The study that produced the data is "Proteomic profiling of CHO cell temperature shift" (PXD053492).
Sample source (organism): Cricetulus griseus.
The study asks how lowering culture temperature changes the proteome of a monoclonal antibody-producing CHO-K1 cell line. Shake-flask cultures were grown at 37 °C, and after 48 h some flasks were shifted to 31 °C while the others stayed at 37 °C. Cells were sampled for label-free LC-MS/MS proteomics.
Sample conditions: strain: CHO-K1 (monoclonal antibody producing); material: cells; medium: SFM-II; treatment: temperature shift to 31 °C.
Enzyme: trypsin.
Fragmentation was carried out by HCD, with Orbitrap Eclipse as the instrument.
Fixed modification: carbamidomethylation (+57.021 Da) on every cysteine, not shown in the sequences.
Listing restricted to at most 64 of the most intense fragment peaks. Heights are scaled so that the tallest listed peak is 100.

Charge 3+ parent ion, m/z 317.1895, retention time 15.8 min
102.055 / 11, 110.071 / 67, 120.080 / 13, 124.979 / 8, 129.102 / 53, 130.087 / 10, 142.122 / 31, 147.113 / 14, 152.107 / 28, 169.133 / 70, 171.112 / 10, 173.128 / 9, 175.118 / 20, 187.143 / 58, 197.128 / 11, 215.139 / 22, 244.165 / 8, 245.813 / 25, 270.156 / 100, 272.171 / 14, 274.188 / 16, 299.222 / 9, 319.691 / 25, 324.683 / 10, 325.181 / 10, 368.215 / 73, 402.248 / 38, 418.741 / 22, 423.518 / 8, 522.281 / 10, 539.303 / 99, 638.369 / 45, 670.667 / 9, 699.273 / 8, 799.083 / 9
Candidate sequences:
1) LTPVHQVR: 0.99
Molecular formula: C42H72N14O11 | Error: -4.0 ppm | Intensity explained: 65% | Bonds covered: 7 of 7 | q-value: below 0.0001
Peak identities: imm. H (110.071); y1 (175.118); a2 (187.143); b2-H2O (197.128); b2 (215.139); y6^3+ (245.813); y4^2+ (270.156); y2 (274.188); y5^2+ (319.691); y6^2+ (368.215); y3 (402.248); y7^2+ (418.741); y4-NH3 (522.281); y4 (539.303); y5 (638.369)